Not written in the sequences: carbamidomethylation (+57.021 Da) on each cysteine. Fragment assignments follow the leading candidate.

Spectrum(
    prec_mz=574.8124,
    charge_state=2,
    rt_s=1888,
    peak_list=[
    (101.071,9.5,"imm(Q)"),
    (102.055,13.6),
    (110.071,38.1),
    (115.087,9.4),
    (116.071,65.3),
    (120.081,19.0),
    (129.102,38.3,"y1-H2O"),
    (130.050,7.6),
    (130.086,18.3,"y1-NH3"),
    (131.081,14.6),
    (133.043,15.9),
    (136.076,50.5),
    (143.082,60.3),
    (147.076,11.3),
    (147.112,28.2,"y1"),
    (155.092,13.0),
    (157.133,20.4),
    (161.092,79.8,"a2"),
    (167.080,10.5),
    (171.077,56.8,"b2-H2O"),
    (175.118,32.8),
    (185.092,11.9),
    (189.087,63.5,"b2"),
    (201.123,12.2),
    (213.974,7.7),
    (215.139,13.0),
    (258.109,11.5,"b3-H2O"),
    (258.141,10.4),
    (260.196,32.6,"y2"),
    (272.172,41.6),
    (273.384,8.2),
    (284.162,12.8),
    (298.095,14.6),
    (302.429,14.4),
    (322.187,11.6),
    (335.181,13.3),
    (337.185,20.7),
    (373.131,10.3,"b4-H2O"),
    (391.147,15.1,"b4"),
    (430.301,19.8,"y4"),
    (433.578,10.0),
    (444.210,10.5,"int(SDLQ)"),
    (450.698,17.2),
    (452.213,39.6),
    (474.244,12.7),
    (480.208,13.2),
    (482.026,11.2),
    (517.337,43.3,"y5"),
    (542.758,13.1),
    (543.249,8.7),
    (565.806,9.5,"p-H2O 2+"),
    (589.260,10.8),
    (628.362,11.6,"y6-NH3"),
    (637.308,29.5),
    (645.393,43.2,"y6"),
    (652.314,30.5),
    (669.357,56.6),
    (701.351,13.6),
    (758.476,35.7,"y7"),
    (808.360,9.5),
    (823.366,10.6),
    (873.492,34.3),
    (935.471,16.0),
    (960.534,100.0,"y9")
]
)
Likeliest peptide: STSDLQSGIIK 99%
Molecular formula: C48H85N13O19
Explained intensity: 41%
Backbone bonds with an ion: 7 of 10
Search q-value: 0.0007
From protein: Apolipoprotein B-100 (APOB, P04114)
Location: 1546-1556
Taxon: Homo sapiens
Termini: one end was not made by the enzyme
Residues whose order the peaks leave open: S1-T2, S3-D4, G8-I9

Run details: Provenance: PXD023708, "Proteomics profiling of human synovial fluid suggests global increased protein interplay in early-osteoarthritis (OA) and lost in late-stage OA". Sample organism: Homo sapiens. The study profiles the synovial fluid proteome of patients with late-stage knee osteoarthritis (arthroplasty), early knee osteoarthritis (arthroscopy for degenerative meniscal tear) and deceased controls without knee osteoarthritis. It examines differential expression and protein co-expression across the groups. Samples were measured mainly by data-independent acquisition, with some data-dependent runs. Hyaluronidase treatment, MARS Hu7 depletion, reduction/alkylation, ethanol precipitation, trypsin digestion, 30 kDa filter and C18 cleanup, iRT spike-in; EASY-nLC 1000 nano C18 125 min gradient on Q Exactive HF-X, DIA and DDA. Recorded for this sample: material: synovial fluid; clinical group: knee osteoarthritis. The digest was prepared with trypsin. The instrument in this experiment was Q Exactive HF-X; ions were fragmented by HCD.